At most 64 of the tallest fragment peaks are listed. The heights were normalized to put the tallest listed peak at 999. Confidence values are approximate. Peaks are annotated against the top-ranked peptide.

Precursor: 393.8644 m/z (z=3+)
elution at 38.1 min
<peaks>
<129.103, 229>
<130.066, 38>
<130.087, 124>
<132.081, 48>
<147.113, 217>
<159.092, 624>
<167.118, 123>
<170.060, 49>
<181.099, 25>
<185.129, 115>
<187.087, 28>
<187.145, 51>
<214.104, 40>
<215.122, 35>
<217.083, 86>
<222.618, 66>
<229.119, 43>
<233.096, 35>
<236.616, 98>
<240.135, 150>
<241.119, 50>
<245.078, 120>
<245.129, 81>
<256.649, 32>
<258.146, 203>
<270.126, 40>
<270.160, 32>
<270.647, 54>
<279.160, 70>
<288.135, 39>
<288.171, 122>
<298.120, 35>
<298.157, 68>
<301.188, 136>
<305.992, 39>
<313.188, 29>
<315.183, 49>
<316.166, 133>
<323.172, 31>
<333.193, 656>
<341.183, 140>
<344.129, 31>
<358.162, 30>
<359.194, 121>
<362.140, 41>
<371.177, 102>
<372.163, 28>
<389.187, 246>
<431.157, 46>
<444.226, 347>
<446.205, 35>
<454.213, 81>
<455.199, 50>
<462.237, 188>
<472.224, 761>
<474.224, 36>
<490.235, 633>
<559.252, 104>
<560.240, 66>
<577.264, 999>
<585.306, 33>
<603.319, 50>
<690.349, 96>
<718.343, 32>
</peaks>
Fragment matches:
mz,ion
147.113,y_1+
333.193,y_2+
462.237,y_3+
577.264,y_4+
690.349,y_5+
258.146,b_2+
389.187,b_3+
490.235,b_4+
603.319,b_5+
718.343,b_6+
129.103,y_1-H2O+
130.087,y_1-NH3+
315.183,y_2-H2O+
316.166,y_2-NH3+
444.226,y_3-H2O+
222.618,y_3-H2O++
559.252,y_4-H2O+
560.240,y_4-NH3+
240.135,b_2-H2O+
241.119,b_2-NH3+
371.177,b_3-H2O+
372.163,b_3-NH3+
472.224,b_4-H2O+
236.616,b_4-H2O++
585.306,b_5-H2O+
217.083,int DE-CO
229.119,int LD
233.096,int MT
245.078,int DE
344.129,int EMT-H2O
358.162,int LDE
362.140,int EMT
431.157,int DEW
159.092,immonium W
Peptide matches:
1. KEMTLDEWK (0.99)
Modifications: none
Error: +6.1 ppm
Explained intensity: 79%
Protein's organism: Homo sapiens
Precursor neutral mass: 1178.571 Da

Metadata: The origin of the sample is Homo sapiens. The data were collected using HCD fragmentation.